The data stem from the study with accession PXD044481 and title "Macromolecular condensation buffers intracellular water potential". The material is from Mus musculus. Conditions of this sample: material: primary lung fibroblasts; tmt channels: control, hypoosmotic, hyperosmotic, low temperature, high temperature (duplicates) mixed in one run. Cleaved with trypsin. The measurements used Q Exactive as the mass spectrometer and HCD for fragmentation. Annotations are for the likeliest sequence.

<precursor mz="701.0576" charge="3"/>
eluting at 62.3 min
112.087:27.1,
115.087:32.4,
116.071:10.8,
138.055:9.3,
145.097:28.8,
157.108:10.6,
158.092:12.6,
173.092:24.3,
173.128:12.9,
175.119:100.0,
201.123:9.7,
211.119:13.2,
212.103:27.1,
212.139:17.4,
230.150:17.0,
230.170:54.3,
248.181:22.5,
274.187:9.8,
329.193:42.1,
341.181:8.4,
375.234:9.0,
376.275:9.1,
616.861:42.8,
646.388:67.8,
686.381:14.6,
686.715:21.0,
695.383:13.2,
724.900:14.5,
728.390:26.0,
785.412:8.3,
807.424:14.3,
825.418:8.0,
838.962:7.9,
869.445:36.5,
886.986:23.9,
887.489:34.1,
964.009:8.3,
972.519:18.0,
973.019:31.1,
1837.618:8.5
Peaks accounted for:
- 175.119: y1 +R
- 274.187: y2 +V
- 375.234: y3 +T
- 646.388: y6 +GTI
- 616.861: y9^2 +NK(tmt)D
- 724.900: y11^2 +TD
- 886.986: y14^2 +PNI
- 173.092: b2 +TA
- 329.193: b3 +R
- 869.445: b8
- 728.390: b11^2 +NK(tmt)D
- 807.424: b13^2 +GT
- 157.108: y1-H2O
- 158.092: y1-NH3
- 145.097: a2
- 695.383: prec-NH3^3
- 173.128: int(TV-CO)
- 201.123: int(TV)
- 212.103: int(PN)
- 112.087: immonium R-NH3
- 230.170: intact tag
- 887.489: y14^2 13C
Match: TARPNITDNK(tmt)DGTITVR - almost certain, 99%
Elemental formula: C85[13C]4H154N27[15N]O30 | Precursor mass error: +0.9 ppm | Share of listed intensity explained: 71% | Cleavages seen: 9 of 16 | From protein: Filamin-C (Flnc, Q8VHX6) | Protein positions: 1810-1826